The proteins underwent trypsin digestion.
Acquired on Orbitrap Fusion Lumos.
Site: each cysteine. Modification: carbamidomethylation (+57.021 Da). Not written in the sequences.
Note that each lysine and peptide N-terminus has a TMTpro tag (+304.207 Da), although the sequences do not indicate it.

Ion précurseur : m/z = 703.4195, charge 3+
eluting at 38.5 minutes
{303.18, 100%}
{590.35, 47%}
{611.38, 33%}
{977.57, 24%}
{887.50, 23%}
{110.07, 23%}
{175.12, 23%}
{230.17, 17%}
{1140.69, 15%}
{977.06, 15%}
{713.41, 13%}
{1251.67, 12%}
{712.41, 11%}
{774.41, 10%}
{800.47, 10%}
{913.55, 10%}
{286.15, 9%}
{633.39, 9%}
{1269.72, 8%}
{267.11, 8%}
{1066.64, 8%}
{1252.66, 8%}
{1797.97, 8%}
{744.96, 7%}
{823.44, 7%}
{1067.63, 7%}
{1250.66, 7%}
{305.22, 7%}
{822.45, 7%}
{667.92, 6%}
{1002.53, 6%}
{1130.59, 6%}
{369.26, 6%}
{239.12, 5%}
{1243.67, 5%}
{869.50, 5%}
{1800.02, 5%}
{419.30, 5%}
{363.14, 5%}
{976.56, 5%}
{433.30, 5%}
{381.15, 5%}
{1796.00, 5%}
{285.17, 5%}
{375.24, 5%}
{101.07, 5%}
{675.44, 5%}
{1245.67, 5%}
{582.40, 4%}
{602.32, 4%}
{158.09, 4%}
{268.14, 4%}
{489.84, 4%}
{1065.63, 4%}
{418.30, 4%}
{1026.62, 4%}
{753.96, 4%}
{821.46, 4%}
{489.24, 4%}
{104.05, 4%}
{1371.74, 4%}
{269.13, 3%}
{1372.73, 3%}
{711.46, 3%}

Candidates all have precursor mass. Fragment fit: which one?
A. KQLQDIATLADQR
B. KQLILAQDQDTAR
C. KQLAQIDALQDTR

A, which is KQLQDIATLADQR. b and y ions matched in the spectrum: 16 for A, 7 for B and 7 for C.

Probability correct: 99%
Matched peaks: Q immonium 101.07; y1-NH3 158.09; y1 175.12; y2-H2O 285.17; y2-NH3 286.15; y2 303.18; cleaved tag 305.22; b1++ 369.26; b2++ 433.30; y4 489.24; b3++ 489.84; y5 602.32; b5++ 611.38; b6++ 667.92; b8-H2O++ 744.96; b8++ 753.96; y7 774.41; y8 887.50; y9 1002.53; y10 1130.59; y11 1243.67; y12 1371.74